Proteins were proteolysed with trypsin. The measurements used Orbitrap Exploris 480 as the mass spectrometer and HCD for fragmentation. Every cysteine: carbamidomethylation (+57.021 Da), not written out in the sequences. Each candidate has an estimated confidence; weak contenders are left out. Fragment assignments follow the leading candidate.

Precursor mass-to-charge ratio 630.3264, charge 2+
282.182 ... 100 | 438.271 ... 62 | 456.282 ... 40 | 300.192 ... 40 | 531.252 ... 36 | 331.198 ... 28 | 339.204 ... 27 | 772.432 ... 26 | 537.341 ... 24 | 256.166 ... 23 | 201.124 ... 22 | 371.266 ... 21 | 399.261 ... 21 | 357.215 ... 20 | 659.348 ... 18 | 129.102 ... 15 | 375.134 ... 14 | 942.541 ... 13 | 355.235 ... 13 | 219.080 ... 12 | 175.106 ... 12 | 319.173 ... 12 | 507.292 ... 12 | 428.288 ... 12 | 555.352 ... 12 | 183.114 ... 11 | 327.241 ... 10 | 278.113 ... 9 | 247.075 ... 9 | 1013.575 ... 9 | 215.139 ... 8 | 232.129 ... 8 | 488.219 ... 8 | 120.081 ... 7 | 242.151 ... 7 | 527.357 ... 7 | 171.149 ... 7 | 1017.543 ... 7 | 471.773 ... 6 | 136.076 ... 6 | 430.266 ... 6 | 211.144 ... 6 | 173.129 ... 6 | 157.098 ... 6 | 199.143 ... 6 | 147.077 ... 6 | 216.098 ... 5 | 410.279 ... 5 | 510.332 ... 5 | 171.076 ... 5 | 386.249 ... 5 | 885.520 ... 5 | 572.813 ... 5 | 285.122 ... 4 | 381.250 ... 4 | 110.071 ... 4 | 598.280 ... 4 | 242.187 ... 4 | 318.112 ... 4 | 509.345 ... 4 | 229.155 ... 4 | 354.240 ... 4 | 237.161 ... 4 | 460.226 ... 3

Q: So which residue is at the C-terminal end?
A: The residue is arginine (R).

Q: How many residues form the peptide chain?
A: 12 residues long.

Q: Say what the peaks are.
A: 319.173 is y3 +SGR | 531.252 is y5 +PD | 659.348 is y6 +K | 772.432 is y7 +L | 885.520 is y8 +L | 942.541 is y9 +G | 471.773 is y9 2+ | 1013.575 is y10 +A | 507.292 is y10 2+ | 572.813 is y11 2+ +M | 247.075 is b2 +DM | 318.112 is b3 +A | 375.134 is b4 +G | 488.219 is b5 +L | 219.080 is a2 | 460.226 is a5 | 242.151 is int(AGL) | 355.235 is int(AGLL)

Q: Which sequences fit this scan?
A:
#1 DMAGLLKPDSGR, very strong

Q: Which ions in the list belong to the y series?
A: y3, y5, y6, y7, y8, y9, y10 and y11.

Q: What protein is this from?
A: Pyruvate carboxylase (pcxa, A0A0R4IFJ4), residues 744 to 755.